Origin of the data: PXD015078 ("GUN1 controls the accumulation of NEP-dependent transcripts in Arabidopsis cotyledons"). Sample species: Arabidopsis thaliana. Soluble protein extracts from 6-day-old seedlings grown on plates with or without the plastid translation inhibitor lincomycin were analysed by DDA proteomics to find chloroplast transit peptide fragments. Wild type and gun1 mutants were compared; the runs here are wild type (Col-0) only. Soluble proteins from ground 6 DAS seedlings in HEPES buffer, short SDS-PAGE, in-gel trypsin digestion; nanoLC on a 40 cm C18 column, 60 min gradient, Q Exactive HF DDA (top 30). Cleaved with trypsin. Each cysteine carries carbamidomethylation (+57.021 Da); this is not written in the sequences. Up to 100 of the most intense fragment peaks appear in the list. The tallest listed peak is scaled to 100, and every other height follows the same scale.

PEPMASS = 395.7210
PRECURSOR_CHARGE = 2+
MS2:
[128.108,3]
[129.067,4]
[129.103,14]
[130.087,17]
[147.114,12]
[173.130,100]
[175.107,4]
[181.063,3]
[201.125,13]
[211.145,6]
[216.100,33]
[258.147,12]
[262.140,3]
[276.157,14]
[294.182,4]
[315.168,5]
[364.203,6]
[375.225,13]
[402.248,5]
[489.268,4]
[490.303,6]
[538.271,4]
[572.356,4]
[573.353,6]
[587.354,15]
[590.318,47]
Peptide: SLTNVEK (high)
PTMs: none
Chemical formula: C33H59N9O13
Monoisotopic mass: 789.4232 Da
Precursor mass error: +5.3 ppm
Intensity explained: 80%
Order not fixed by the main ion series: S1-L2
Identified fragments: 173.130 = a_2 | 590.318 = y_5 | 216.100 = TN internal | 130.087 = y_1-NH3 | 276.157 = y_2 | 129.103 = y_1-H2O | 375.225 = y_3 | 201.125 = b_2 | 147.114 = y_1 | 258.147 = y_2-H2O | 315.168 = TNV internal | 489.268 = y_4